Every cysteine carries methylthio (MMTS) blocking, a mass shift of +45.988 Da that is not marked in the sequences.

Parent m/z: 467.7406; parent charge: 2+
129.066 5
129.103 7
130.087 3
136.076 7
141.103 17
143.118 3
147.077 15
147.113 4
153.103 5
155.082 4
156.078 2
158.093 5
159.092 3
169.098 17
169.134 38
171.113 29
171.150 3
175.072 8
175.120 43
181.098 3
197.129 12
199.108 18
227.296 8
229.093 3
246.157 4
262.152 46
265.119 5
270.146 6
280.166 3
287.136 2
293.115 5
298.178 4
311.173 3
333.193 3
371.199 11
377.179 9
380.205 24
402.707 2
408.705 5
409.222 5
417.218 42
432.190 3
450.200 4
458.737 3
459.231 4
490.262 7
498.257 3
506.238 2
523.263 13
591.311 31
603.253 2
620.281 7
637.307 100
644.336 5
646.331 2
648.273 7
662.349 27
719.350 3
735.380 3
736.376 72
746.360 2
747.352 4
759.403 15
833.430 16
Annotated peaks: {"175.120": "y1 +R", "246.157": "y2 +A", "409.222": "y3 +Y", "523.263": "y4 +N", "637.307": "y5 +N", "736.376": "y6 +V", "833.430": "y7 +P", "417.218": "y7++", "199.108": "b2 +TP", "298.178": "b3 +V", "158.093": "y1-NH3", "506.238": "y4-NH3", "620.281": "y5-NH3", "719.350": "y6-NH3", "408.705": "y7-NH3++", "181.098": "b2-H2O", "280.166": "b3-H2O", "171.113": "a2", "458.737": "precursor-H2O++", "459.231": "precursor-NH3++", "169.134": "int PV-CO", "197.129": "int PV", "229.093": "int NN", "311.173": "int PVN", "136.076": "Y immonium"}
ID: TPVNNYAR
Estimated probability: 99%
PTMs: none
Monoisotopic mass: 933.4668 Da
Precursor mass error: -0.2 ppm
Bonds covered: 7 of 7
Measured neutral mass: 933.467 Da

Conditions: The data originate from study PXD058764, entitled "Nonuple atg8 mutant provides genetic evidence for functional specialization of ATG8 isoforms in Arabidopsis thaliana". Species sampled: Arabidopsis thaliana. Cleavage enzyme: trypsin. Instrument used: Orbitrap Exploris 480. Fragmentation used: HCD.